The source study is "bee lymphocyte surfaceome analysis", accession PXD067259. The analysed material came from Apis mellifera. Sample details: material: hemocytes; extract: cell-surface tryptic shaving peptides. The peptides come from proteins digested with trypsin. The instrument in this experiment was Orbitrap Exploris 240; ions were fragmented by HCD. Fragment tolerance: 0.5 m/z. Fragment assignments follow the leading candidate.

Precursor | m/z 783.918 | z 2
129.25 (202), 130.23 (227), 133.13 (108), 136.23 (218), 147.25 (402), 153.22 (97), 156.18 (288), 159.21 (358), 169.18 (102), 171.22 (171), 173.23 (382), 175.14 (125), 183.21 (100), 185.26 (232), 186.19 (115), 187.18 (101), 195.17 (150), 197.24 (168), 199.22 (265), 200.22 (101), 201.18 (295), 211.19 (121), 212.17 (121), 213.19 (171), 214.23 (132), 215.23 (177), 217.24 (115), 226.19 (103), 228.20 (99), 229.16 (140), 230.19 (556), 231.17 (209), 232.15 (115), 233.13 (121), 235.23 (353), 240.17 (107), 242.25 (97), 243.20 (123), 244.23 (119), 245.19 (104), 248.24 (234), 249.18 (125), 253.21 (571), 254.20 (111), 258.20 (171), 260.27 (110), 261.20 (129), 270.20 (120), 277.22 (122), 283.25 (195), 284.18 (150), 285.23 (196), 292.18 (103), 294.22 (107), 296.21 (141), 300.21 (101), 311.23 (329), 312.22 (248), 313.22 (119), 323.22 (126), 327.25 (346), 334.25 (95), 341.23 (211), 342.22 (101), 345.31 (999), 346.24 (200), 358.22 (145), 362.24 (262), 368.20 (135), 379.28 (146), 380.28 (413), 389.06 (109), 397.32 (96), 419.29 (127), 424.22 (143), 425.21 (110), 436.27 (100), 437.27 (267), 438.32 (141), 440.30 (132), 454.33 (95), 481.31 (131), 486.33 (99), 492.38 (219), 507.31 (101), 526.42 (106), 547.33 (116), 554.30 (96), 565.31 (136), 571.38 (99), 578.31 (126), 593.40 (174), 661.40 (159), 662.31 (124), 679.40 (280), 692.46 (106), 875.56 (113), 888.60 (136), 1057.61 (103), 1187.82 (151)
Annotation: 147.25 = y1 +K; 248.24 = y2 +T; 345.31 = y3 +P; 492.38 = y4 +F; 593.40 = y5 +T; 692.46 = y6 +V; 888.60 = y8 +PV; 1187.82 = y11 +GQN; 243.20 = b2 +EL; 380.28 = b3 +H; 437.27 = b4 +G; 565.31 = b5 +Q; 679.40 = b6 +N; 875.56 = b8 +PV; 230.19 = y2-H2O; 327.25 = y3-H2O; 362.24 = b3-H2O; 419.29 = b4-H2O; 547.33 = b5-H2O; 661.40 = b6-H2O; 1057.61 = b10-H2O; 215.23 = a2
Sequence: ELHGQNPVVTFPTK (near certain, 99%)
Chemical formula: C71H111N19O21; Intensity explained: 32%; Cleavages seen: 11 of 13; Protein: Cleavage and polyadenylation specificity factor subunit 6 (LOC551973, A0A7M7IIC5); Protein's organism: Apis mellifera; Observed mass: 1565.821 Da